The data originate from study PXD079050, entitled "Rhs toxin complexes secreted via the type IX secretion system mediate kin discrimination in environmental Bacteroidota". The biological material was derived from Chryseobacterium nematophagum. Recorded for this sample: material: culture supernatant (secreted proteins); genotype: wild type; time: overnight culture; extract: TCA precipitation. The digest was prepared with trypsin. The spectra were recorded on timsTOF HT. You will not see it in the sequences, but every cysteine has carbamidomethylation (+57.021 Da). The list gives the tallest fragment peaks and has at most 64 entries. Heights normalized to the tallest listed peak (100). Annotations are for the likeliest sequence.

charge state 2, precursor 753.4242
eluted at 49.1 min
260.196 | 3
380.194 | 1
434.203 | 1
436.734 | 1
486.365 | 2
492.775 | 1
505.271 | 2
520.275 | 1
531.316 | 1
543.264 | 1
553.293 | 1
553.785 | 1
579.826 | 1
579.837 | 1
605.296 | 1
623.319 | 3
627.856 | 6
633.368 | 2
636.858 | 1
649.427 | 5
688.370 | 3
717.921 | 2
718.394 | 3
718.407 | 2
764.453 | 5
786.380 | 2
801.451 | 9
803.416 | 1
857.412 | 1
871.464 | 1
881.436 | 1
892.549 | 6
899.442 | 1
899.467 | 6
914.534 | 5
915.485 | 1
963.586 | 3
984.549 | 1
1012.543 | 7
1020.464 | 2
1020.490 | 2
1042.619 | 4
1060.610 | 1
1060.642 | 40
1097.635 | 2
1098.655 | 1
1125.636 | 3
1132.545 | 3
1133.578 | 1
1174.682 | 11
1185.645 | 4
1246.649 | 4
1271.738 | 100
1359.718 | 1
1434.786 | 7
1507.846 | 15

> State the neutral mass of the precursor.
Using (m/z − 1.00728) × 2, the mass is 1504.834 Da.

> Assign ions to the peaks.
y2+ 260.196
y4+ 486.365
y5+ 649.427
y6+ 764.453
y7+ 892.549
y8+ 963.586
y9+ 1060.642
y10+ 1174.682
y11+ 1271.738
y12+ 1434.786
b5+ 543.264
b8+ 857.412
b9+ 1020.490
b10+ 1133.578
b11+ 1246.649
b12+ 1359.718
y9-H2O+ 1042.619
y11-NH3++ 627.856
PNPA internal 380.194
KDYL internal 520.275
PAKDYL internal 688.370

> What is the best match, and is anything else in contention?
#1 AYPNPAKDYLIIK (confidence 99%)